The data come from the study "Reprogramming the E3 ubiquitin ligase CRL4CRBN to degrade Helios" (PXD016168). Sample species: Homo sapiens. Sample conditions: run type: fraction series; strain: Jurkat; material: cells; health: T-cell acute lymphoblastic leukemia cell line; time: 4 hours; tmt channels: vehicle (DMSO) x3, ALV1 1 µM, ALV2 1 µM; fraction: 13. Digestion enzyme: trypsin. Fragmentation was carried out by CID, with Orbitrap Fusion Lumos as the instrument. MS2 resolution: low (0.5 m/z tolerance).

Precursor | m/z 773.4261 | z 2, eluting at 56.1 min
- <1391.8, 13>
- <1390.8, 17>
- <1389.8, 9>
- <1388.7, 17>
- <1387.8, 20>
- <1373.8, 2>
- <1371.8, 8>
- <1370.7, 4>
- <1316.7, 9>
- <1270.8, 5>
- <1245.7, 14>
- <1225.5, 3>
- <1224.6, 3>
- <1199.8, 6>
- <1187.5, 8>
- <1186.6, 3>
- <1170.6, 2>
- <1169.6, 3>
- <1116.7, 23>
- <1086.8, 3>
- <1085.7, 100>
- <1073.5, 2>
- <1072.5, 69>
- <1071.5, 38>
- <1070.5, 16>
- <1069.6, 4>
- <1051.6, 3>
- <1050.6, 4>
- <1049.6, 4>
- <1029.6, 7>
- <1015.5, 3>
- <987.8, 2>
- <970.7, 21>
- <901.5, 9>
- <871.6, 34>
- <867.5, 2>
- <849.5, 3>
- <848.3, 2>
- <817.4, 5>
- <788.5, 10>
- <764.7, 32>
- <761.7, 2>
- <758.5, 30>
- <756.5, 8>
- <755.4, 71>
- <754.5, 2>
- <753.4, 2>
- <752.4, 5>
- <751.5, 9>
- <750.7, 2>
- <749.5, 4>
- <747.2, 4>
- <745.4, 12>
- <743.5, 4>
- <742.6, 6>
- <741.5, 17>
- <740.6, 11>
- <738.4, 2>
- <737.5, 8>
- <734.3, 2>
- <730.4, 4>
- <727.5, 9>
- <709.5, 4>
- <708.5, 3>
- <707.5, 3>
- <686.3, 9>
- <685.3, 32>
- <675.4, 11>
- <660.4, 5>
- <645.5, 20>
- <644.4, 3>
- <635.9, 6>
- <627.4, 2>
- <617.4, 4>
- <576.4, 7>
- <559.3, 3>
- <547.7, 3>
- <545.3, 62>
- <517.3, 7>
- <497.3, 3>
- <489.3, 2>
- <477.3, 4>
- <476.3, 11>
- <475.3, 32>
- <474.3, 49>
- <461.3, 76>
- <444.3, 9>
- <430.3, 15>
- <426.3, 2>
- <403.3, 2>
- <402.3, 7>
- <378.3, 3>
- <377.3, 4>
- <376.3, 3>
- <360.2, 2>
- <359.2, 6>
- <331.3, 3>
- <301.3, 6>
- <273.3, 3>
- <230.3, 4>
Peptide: [TMT6plex]-AESQLIVDNATR
Conf.: 99%
PTMs: a TMT 6/10/11-plex tag on the N-terminus
Elemental formula: C62[13C]4H113N18[15N]O23
Calculated monoisotopic mass: 1544.8361 Da
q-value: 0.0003
Source protein: DNA helicase B (HELB, Q8NG08)
Residues: 656-667
Precursor neutral mass: 1544.838 Da
Order taken from the database: none
Explained peaks:
m/z 273.3: a1
m/z 301.3: b1
m/z 402.3: a2
m/z 430.3: b2
m/z 444.3: y4-NH3
m/z 461.3: y4
m/z 489.3: a3
m/z 517.3: b3
m/z 576.4: y5
m/z 617.4: a4
m/z 627.4: b4-H2O
m/z 645.5: b4
m/z 675.4: y6
m/z 730.4: a5
m/z 740.6: b5-H2O
m/z 741.5: b5-NH3
m/z 742.6: b5-NH3 iso1
m/z 758.5: b5
m/z 764.7: prec-H2O²⁺
m/z 788.5: y7
m/z 871.6: b6
m/z 901.5: y8
m/z 970.7: b7
m/z 1029.6: y9
m/z 1085.7: b8
m/z 1086.8: b8 iso1
m/z 1116.7: y10
m/z 1199.8: b9
m/z 1245.7: y11
m/z 1270.8: b10
m/z 1371.8: b11